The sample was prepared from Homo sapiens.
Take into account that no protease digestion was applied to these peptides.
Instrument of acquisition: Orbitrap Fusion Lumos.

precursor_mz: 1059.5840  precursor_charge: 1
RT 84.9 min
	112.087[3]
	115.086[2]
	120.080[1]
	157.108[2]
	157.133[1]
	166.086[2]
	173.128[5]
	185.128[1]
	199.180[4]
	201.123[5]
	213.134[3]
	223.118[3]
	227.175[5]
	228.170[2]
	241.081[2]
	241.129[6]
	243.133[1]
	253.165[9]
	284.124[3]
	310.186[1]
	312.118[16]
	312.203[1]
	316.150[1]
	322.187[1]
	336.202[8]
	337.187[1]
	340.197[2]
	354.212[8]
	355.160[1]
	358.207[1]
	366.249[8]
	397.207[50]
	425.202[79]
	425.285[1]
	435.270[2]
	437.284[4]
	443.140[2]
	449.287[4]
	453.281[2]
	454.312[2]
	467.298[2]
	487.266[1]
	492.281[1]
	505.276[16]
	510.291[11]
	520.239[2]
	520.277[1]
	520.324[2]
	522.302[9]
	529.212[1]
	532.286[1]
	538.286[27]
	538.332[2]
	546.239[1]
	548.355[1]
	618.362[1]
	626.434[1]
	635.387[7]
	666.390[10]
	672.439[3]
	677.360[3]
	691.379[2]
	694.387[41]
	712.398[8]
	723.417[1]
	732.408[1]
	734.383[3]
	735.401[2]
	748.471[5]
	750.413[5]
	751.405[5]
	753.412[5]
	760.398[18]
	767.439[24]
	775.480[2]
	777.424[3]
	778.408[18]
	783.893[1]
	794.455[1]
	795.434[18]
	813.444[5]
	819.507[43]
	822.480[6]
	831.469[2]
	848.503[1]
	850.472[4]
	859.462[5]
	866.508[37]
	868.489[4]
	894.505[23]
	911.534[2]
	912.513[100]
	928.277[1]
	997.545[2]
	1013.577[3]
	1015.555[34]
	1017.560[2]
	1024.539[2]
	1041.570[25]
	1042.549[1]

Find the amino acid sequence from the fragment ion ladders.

A precursor at m/z 1059.5840 with charge 1+ means a neutral mass of 1058.577 Da.

y-ion ladder, read starting at the C-terminus, from H2O plus a proton (19.018):
y1 166.086: +147.068 = F
y(n) 522.302: +356.216 = residues left unassigned
y(n) 635.387: +113.085 = L/I
y(n) 748.471: +113.084 = L/I
y(n) 819.507: +71.036 = A
Delta mass, final y ion to intact peptide (MH+): 240.08 = possibly C + H (order not shown)

b series, read from the N-terminus, starting from a proton (1.007):
b2 241.081: +240.074 = possibly C + H (order not shown)
b3 312.118: +71.037 = A
b4 425.202: +113.084 = L/I
b5 538.286: +113.084 = L/I
b6 694.387: +156.101 = R
b7 795.434: +101.047 = T
b8 894.505: +99.071 = V
The last b ion falls 147.07 short of MH+ minus water, which corresponds to F

So far the sequence reads [240.074 Da]ALLRTVF, with masses in place of the unread parts. L is written for L/I.

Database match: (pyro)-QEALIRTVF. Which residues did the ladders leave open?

Gap 240.074 -> (pyro)-QE (240.075)
Whole peptide: calculated 1058.576 Da, measured 1058.577.

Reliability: 99%
Annotated peaks: 425.202 -> b4 | 397.207 -> a4 | 819.507 -> y7 | 694.387 -> b6 | 866.508 -> a8 | 538.286 -> b5 | 1041.570 -> precursor-H2O | 767.439 -> a7 | 894.505 -> b8 | 778.408 -> b7-NH3 | 795.434 -> b7 | 312.118 -> b3 | 505.276 -> y4-NH3 | 510.291 -> a5 | 666.390 -> a6 | 522.302 -> y4 | 635.387 -> y5 | 748.471 -> y6 | 227.175 -> internal LI | 201.123 -> internal TV | 173.128 -> internal TV-CO | 199.180 -> internal LI-CO | 284.124 -> a3 | 677.360 -> b6-NH3 | 777.424 -> b7-H2O | 112.087 -> immonium R-NH3 | 241.081 -> b2 | 166.086 -> y1 | 454.312 -> internal ALIR | 618.362 -> y5-NH3 | 1042.549 -> precursor-NH3 | 520.277 -> b5-H2O | 157.133 -> internal AL-CO | 120.080 -> immonium F | 185.128 -> internal AL